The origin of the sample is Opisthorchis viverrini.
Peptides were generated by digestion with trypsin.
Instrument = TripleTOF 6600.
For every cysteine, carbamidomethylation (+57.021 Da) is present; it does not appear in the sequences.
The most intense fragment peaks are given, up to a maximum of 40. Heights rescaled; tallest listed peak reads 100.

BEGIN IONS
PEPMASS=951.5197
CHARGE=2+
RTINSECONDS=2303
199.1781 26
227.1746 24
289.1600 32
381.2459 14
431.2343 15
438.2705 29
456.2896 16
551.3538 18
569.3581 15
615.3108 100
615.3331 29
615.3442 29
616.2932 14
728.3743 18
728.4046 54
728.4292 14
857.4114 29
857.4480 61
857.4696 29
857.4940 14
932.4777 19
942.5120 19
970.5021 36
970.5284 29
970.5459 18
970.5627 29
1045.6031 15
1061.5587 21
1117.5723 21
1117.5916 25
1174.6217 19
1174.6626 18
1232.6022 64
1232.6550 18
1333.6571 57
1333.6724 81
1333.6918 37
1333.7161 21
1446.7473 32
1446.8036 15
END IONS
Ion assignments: 199.18 = a_2 | 227.17 = b_2 | 289.16 = y_3 | 381.25 = b_4-H2O | 431.23 = y_5 | 438.27 = b_5-H2O | 456.29 = b_5 | 551.35 = b_6-H2O | 569.36 = b_6 | 615.31 = y_7 | 728.40 = y_8 | 857.45 = y_9 | 942.51 = parent-H2O^2 | 970.53 = y_10 | 1045.60 = b_10 | 1117.59 = y_11 | 1174.62 = b_11 | 1333.67 = y_13 | 1446.75 = y_14
Proposed peptide: LLTAGLTDFLELPSAAGGR [99%]
Mods: none
Elemental formula: C85H140N22O27
Monoisotopic mass: 1901.0258 Da
Matched intensity: 53%
Bonds covered: 10 of 18
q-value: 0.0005
Protein's organism: Opisthorchis viverrini
Neutral mass: 1901.025 Da
Stretches of unproven order: T3-G5, T7-D8, P13-S14, G17-R19